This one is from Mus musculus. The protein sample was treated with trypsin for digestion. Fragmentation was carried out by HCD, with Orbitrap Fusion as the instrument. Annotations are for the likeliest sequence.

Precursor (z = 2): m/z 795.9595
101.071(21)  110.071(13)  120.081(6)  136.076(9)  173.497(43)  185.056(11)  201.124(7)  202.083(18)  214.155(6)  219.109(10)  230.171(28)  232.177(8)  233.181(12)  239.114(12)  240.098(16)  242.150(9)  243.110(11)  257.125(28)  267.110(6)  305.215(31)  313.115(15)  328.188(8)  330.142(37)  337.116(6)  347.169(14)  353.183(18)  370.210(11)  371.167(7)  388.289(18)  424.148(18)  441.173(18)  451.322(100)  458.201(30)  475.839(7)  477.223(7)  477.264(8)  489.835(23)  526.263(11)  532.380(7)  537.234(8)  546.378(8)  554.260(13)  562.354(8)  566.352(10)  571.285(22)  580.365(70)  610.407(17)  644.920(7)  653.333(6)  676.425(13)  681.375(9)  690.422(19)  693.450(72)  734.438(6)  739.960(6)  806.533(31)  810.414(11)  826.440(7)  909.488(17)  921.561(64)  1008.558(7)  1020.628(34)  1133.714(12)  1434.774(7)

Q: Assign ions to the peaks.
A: {"y1 +K[TMTpro]": 451.322, "y2 +E": 580.365, "y3 +I": 693.450, "y4 +I": 806.533, "y5 +D": 921.561, "y6 +V": 1020.628, "y7 +L": 1133.714, "b2 +SN": 202.083, "b3 +Q": 330.142, "b4 +Q": 458.201, "b5 +L": 571.285, "y2-H2O": 562.354, "y3-NH3": 676.425, "b2-NH3": 185.056, "b3-NH3": 313.115, "b4-NH3": 441.173, "b5-NH3": 554.260, "b6-NH3": 653.333, "int(QL-CO)": 214.155, "int(QL)": 242.150, "int(NQ)": 243.110, "int(QQ)": 257.125, "int(LVD)": 328.188, "int(QQL)": 370.210, "int(NQQ)": 371.167, "imm(Q)": 101.071, "cleaved tag": 305.215}

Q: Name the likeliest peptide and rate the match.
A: {"SNQQLVDIIEK[TMTpro]": "99%"}

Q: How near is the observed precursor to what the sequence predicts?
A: Calculated m/z 795.9547 implies an error of +6.0 ppm.

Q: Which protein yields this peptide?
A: Proteasome activator complex subunit 3 (Psme3, P61290), residues 111 to 121.

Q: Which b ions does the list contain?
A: b2, b3, b4 and b5.